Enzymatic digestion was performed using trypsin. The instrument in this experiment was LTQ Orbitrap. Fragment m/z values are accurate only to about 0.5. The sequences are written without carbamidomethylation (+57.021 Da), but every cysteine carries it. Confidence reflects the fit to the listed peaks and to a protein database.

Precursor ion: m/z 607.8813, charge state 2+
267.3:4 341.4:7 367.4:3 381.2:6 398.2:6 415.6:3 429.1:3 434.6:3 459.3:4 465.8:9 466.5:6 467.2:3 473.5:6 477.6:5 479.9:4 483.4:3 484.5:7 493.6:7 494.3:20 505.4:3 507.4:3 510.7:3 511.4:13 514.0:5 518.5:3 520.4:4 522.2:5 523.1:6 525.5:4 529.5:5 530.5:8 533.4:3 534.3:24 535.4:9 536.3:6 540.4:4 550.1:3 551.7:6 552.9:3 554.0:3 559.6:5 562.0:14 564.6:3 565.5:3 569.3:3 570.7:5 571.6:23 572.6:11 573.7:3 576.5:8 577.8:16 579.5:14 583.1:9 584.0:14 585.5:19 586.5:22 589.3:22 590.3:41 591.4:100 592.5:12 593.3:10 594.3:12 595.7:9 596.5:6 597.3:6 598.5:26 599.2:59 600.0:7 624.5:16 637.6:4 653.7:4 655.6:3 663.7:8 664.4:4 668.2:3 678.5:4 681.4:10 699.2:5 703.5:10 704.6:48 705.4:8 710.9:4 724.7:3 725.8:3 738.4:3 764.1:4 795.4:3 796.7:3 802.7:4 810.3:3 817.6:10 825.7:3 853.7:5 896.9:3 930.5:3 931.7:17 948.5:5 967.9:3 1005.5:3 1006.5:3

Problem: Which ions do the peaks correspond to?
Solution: 534.3 -> y6; 591.4 -> y7; 704.6 -> y8; 817.6 -> y9; 931.7 -> y10; 398.2 -> b4; 511.4 -> b5; 624.5 -> b6; 681.4 -> b7; 381.2 -> b4-NH3; 494.3 -> b5-NH3; 664.4 -> b7-NH3; 483.4 -> a5; 599.2 -> prec-H2O++; 535.4 -> y6 isotope; 592.5 -> y7 isotope; 705.4 -> y8 isotope

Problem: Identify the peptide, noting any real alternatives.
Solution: LGINLLGGPLGGK(+6.02) 99%

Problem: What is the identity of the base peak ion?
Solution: The signal at m/z 591.4 corresponds to y7, namely the last 7 residues (GGPLGGK), charge 1+.